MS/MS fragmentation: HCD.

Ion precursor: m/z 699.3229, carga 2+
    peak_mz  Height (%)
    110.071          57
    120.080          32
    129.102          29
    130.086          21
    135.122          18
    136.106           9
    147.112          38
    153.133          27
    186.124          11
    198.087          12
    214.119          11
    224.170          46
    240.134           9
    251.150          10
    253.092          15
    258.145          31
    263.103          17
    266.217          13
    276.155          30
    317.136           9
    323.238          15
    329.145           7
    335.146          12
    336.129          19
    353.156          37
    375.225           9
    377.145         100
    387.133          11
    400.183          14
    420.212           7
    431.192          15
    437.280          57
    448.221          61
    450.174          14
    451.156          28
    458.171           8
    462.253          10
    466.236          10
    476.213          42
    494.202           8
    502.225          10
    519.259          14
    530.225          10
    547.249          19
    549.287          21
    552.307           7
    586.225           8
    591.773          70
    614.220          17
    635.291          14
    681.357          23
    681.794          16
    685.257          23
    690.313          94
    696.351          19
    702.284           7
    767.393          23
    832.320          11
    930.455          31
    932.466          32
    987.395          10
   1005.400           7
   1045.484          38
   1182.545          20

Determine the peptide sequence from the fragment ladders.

The precursor is at m/z 699.3229, its charge is 2+, and its neutral mass is 1396.631 Da.

The y-ion series, read from the C-terminus, with a start of 19.018 (water plus a proton):
y1 147.112: +128.094 = K
y2 276.155: +129.043 = E
y3 375.225: +99.070 = V
y4 462.253: +87.028 = S
y5 549.287: +87.034 = S
y6 696.351: +147.064 = F
y7 767.393: +71.042 = A
y8 930.455: +163.062 = Y
y9 1045.484: +115.029 = D
y10 1182.545: +137.061 = H
From the last y ion up to MH+: 215.09 = a mass that would fit N + T, or Q + S

For the b series, read from the N-terminus and start from a proton (1.007):
b ion 353.156: +352.149 = an open gap
b ion 702.284: +349.128 = a mass that would fit W + Y

Reading, N- to C-terminus: {215.09}HDYAFSSVEK (unresolved stretches are given as masses).

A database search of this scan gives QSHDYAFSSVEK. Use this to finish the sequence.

215.09 = QS (calculated 215.091)
Whole peptide: calculated 1396.626 Da, measured 1396.631.

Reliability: very high
Ions assigned: 110.07 = imm(H) | 120.08 = imm(F) | 129.10 = y1-H2O | 130.09 = y1-NH3 | 147.11 = y1 | 198.09 = b2-H2O | 253.09 = HD internal | 258.15 = y2-H2O | 276.16 = y2 | 335.15 = b3-H2O | 336.13 = b3-NH3 | 353.16 = b3 | 375.23 = y3 | 450.17 = b4-H2O | 451.16 = b4-NH3 | 462.25 = y4 | 549.29 = y5 | 591.77 = y10++ | 614.22 = b5-NH3 | 635.29 = y11++ | 685.26 = b6-NH3 | 690.31 = precursor-H2O++ | 696.35 = y6 | 702.28 = b6 | 767.39 = y7 | 832.32 = b7-NH3 | 930.46 = y8 | 1005.40 = b9-H2O | 1045.48 = y9 | 1182.55 = y10